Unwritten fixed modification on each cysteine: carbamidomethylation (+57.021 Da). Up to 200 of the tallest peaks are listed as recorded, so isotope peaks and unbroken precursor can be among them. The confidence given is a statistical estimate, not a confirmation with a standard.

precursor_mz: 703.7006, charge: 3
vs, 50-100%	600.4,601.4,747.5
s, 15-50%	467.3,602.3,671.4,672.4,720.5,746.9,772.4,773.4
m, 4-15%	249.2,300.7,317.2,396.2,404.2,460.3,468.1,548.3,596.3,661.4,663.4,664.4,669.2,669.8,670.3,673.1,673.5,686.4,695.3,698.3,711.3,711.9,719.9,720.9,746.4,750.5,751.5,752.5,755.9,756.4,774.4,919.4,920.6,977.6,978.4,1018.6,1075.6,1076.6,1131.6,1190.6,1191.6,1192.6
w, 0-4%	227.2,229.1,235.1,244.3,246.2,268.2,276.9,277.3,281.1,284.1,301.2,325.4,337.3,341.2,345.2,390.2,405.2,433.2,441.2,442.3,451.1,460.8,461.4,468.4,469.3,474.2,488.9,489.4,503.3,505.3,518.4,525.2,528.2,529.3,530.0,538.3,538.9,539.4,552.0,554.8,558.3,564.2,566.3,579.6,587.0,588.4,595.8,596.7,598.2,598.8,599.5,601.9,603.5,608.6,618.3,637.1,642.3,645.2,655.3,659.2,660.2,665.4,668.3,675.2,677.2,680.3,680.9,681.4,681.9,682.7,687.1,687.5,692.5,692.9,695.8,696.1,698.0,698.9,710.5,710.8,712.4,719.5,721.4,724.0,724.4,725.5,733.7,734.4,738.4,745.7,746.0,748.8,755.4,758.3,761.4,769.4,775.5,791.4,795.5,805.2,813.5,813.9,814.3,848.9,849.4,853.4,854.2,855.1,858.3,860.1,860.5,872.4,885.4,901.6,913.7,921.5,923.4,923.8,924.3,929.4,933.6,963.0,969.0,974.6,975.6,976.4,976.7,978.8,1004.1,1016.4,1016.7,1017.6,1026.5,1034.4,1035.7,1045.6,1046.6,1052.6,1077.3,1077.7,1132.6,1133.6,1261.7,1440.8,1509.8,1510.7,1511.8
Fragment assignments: 246.2 = y2, 317.2 = y3, 404.2 = y4, 600.4 = y6, 671.4 = y7, 772.4 = y8, 919.4 = y9, 1133.6 = y11, 680.3 = y13++, 268.2 = b3, 396.2 = b5, 467.3 = b6, 663.4 = b8, 750.5 = b9, 976.4 = b11, 1075.6 = b12, 1190.6 = b13, 669.8 = b14++, 1509.8 = b16, 746.9 = b16-H2O++, 711.3 = b15-H2O++ or b15-NH3++, 468.1 = b6 isotope, 920.6 = y9 isotope
Proposed sequence: APVGAAPVSPEVDFTAPVSAAR
Confidence in the match: 99%
Molecular formula: C94H149N25O30 | Calculated monoisotopic mass: 2108.0902 Da | Precursor mass error: -4.9 ppm | Intensity explained: 31% | Organism: Prymnesium parvum

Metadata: Origin (species): Prymnesium parvum. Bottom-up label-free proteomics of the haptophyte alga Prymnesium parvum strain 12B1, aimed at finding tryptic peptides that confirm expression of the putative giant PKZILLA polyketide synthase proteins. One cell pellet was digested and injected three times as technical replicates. Recorded for this sample: strain: 12B1; material: lyophilized cell pellet; extract: tryptic peptides (urea/SDS lysate). Peptides were generated by digestion with trypsin. Spectra were recorded on Orbitrap Fusion using CID fragmentation. The fragment scans are low resolution (about ±0.5 m/z).